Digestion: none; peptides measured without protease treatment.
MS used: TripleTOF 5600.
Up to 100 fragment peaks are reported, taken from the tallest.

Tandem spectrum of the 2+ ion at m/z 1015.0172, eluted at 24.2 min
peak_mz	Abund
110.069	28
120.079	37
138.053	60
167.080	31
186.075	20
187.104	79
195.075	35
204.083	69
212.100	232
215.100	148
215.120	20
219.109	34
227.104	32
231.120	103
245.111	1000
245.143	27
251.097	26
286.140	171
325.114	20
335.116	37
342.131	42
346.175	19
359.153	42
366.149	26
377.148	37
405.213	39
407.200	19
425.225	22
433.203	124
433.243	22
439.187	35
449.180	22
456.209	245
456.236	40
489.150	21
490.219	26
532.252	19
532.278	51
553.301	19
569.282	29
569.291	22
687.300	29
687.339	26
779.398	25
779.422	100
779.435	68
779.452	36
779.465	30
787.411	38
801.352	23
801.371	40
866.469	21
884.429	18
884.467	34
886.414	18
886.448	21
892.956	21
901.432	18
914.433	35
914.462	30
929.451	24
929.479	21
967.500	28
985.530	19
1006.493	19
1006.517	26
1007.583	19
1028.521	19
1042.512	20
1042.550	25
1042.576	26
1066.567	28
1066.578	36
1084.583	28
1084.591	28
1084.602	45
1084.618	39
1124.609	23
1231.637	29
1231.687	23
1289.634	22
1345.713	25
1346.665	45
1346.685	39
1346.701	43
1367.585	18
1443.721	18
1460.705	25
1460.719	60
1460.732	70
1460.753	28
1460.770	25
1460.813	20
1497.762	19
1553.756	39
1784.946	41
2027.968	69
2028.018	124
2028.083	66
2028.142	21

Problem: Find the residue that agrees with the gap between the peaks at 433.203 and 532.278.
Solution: Between the peaks lies a gap of 99.075, matching valine (V), for which the residue mass is 99.068.

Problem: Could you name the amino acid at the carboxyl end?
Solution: E = glutamate.

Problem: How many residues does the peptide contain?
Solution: The peptide has 18 residues.

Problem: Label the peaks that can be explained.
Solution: 245.111 y2 +PE; 359.153 y3 +N; 456.209 y4 +P; 569.291 y5 +L; 1497.762 y13; 215.100 b2 +DV; 286.140 b3 +A; 433.203 b4 +F; 532.278 b5 +V; 884.467 b8 +KHS; 985.530 b9 +T; 1084.583 b10 +V; 1231.637 b11 +F; 1346.665 b12 +D; 1460.719 b13 +N; 787.411 b14^2 +L; 1784.946 b16 +PN; 892.956 b16^2; 227.104 y2-H2O; 342.131 y3-NH3; 439.187 y4-NH3; 779.422 b7-H2O; 866.469 b8-H2O; 967.500 b9-H2O; 1066.567 b10-H2O; 1443.721 b13-NH3; 884.429 b16-NH3^2; 187.104 a2; 405.213 a4; 1006.493 precursor-NH3^2; 212.100 internal PN; 219.109 internal AF; 377.148 internal FDN; 110.069 immonium H; 120.079 immonium F

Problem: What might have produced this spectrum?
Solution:
#1 DVAFVKHSTVFDNLPNPE, probability 99%

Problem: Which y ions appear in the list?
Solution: y2, y3, y4, y5 and y13.

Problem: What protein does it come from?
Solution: Serotransferrin (TF, Q29443, Bos taurus), residues 224 to 241.

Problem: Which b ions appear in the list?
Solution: b2, b3, b4, b5, b8, b9, b10, b11, b12, b13, b14 and b16.